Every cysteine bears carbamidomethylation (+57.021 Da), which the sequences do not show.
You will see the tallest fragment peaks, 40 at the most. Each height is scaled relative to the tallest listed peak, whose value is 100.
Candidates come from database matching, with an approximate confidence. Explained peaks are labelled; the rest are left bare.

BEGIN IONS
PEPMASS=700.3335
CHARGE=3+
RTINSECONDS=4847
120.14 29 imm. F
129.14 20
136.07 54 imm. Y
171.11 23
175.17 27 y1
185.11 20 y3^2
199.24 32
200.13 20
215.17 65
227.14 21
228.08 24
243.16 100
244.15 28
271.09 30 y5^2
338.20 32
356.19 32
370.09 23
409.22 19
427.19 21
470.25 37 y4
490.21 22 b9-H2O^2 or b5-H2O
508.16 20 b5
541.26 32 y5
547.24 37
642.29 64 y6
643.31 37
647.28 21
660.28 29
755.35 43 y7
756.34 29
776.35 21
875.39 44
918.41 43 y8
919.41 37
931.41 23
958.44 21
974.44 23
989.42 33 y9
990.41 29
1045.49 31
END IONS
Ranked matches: {"SGM(ox)SEFDINLAYLTATGHR": "confident, 99%"}
Calculated monoisotopic mass: 2097.9790 Da | Matched intensity: 35% | Backbone bonds with an ion: 9 of 18 | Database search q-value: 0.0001 | Neutral mass: 2097.979 Da

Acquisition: The sample analysed here came from Salmonella phage SPN3US. The protease used was trypsin. The spectra were recorded on Orbitrap Fusion Lumos. Low-resolution MS/MS; allow 0.5 m/z on fragment masses.